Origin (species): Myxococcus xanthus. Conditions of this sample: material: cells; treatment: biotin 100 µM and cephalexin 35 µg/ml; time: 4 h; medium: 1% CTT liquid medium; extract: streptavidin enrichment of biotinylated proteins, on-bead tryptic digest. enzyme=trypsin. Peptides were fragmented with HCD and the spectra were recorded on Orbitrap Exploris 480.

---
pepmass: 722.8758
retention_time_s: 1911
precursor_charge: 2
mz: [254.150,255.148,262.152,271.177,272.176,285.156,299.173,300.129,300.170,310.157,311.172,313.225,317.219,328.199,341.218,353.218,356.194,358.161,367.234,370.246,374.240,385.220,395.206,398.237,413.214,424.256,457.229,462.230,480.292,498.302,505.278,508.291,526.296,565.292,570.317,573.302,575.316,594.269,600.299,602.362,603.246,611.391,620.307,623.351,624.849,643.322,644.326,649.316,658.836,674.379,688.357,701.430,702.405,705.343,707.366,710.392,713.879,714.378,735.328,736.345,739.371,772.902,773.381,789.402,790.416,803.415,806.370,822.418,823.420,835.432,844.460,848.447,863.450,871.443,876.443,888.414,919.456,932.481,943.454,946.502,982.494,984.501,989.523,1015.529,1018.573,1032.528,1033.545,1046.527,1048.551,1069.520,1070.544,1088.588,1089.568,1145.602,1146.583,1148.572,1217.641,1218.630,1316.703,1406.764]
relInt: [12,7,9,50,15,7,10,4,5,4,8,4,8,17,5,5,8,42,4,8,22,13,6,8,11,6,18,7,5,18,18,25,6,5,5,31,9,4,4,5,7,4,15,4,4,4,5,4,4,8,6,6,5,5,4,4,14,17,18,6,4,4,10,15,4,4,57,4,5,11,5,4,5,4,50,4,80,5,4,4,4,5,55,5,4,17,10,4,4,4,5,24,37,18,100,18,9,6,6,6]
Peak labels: 317.219 y3 +LGK; 374.240 y4 +G; 505.278 y5 +M; 620.307 y6 +D; 735.328 y7 +D; 806.370 y8 +A; 919.456 y9 +L; 1032.528 y10 +I; 1089.568 y11 +G; 1146.583 y12 +G; 1316.703 y14 +GL; 658.836 y14(2+); 299.173 b4; 356.194 b5 +G; 413.214 b6 +G; 526.296 b7 +I; 1015.529 y10-NH3; 565.292 y12-NH3(2+); 395.206 b6-H2O; 508.291 b7-H2O; 271.177 a4; 328.199 a5; 385.220 a6; 498.302 a7; 713.879 parent-H2O(2+); 714.378 parent-NH3(2+); 285.156 int. GLGG; 341.218 int. LGGI
Top hit: GAGLGGILADDMGLGK
Assignment confidence: 99%
Modifications: none
Precursor mass error: -1.5 ppm
Cleavages seen: 11 of 15
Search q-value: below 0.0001
Order not shown by the fragments: G1-A2, G3-L4, L14-K16